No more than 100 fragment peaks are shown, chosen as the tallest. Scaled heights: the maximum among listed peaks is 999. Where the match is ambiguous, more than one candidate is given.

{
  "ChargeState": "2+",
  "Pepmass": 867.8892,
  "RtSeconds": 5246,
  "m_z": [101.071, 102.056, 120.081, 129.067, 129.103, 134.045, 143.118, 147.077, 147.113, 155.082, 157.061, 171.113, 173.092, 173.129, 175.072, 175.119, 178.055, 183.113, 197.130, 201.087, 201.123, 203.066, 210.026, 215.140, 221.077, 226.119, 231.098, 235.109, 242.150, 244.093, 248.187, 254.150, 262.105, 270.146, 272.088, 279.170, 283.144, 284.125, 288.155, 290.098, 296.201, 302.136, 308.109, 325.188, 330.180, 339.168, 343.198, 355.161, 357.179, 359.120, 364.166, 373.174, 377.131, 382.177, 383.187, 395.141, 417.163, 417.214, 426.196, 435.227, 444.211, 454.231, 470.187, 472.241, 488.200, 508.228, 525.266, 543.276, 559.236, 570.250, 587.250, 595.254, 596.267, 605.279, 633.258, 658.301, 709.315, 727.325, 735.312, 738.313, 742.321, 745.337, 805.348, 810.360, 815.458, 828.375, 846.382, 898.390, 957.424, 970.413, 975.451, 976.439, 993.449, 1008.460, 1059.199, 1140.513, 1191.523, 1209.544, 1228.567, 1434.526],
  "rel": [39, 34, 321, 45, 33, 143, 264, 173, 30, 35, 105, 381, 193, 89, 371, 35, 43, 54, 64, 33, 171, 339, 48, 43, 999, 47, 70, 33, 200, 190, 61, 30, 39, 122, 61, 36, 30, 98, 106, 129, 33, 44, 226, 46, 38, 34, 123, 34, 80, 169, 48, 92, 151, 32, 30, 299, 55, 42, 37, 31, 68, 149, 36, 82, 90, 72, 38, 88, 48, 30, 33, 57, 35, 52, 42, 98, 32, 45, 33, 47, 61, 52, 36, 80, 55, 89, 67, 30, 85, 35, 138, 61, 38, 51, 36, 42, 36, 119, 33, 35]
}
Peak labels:
- immonium E, 102.056
- immonium F, 120.081
- y1, 134.045
- a2, 143.118
- internal-SS-CO, 147.077
- internal-AT-H2O, 155.082
- internal-SS-H2O, 157.061
- b2, 171.113
- internal-AT, 173.092
- internal-SI-CO, 173.129
- internal-SS, 175.072
- internal-SI-H2O, 183.113
- internal-EA, 201.087
- internal-SI, 201.123
- y2-H2O, 203.066
- y2, 221.077
- internal-TE, 231.098
- internal-FS, 235.109
- b3, 242.150
- internal-SSS-H2O, 244.093
- internal-SSS, 262.105
- internal-SIS-H2O, 270.146
- internal-ATE-H2O, 284.125
- internal-SIS, 288.155
- y3-H2O, 290.098
- internal-ATE, 302.136
- y3, 308.109
- b4-H2O, 325.188
- b4, 343.198
- internal-FFS-H2O, 364.166
- internal-ATEA, 373.174
- y4-H2O, 377.131
- internal-FFS, 382.177
- y4, 395.141
- internal-TEAD, 417.163
- internal-FSIS, 435.227
- b5-H2O, 454.231
- b5, 472.241
- y5, 508.228
- b6-H2O, 525.266
- b6, 543.276
- y6, 595.254
- b7, 658.301
- b8-H2O, 727.325
- y7, 742.321
- b8, 745.337
- b9-H2O, 828.375
- b9, 846.382
- b10-H2O, 975.451
- b10, 993.449
- b11, 1140.513
- b12-H2O, 1209.544
Sequence: AVATEADSTFFSISSSD - confident, 99%
Calculated mass: 1733.7632 Da | Intensity explained: 76% | Backbone bonds with an ion: 15 of 16 | Protein: Vesicle-fusing ATPase (AXG93_1847s1450, A0A176VH70) | Protein positions: 571-587 | Taxon: Marchantia polymorpha | Observed mass: 1733.764 Da | Termini: one end was not made by the enzyme | Order not fixed by the main ion series: A1-V2

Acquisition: The sample derives from Marchantia polymorpha. Protease for the digest: trypsin. Tandem mass spectra were obtained on Q Exactive by means of HCD fragmentation.